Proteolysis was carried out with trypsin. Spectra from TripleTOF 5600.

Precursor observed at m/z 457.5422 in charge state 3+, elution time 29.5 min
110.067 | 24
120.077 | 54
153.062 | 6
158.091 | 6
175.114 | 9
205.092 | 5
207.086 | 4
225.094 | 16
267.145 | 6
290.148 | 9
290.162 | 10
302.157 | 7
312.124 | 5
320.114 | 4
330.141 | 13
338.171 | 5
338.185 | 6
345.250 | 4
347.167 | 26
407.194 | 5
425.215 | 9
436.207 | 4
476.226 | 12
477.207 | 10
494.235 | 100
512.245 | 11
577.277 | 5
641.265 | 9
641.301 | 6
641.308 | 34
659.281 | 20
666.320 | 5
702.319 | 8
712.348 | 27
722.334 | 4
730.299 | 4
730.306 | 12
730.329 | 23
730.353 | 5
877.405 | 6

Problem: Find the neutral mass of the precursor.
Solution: In daltons, 1369.605, from (m/z − 1.00728) × 3.

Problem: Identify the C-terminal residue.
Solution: R = arginine.

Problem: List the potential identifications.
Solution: HSLSSM[Oxidation]AFFGDR (0.99)

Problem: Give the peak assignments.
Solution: y2 290.148; y3 347.167; y4 494.235; y5 641.301; y6 712.348; b2 225.094; b3 338.185; b4 425.215; b5 512.245; b6 659.281; b6²⁺ 330.141; b7 730.329; y1-NH3 158.091; y4-H2O 476.226; y4-NH3 477.207; b2-H2O 207.086; b6-H2O 641.265; b7-CH4SO 666.320; a7 702.319; parent-CH4SO³⁺ 436.207

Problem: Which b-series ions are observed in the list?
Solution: b2, b3, b4, b5, b6 and b7.

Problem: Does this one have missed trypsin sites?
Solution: Missed cleavages: none.